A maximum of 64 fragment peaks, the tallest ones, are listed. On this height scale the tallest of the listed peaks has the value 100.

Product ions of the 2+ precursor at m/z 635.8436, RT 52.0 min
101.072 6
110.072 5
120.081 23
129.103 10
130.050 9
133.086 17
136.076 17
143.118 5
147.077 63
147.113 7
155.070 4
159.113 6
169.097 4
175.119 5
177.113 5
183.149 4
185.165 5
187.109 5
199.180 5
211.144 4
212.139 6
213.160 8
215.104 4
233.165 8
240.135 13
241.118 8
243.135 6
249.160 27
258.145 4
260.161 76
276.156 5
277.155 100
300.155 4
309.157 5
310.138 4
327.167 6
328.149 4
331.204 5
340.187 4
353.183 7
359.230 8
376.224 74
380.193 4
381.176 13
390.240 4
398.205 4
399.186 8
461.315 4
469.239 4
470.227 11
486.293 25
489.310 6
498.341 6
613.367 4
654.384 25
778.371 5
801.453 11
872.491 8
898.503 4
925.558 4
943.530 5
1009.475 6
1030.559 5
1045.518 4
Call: VDSADAVDLPIR
Conf.: 70%
Alternatives: something unlisted [30%]
Measured neutral mass: 1269.673 Da
Annotation: 498.34 is y4, 175.12 is y1, 187.11 is a2, 613.37 is y5, 898.50 is y8, 215.10 is b2

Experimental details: Enzyme: trypsin. Spectra were acquired by HCD fragmentation; the instrument was Q Exactive.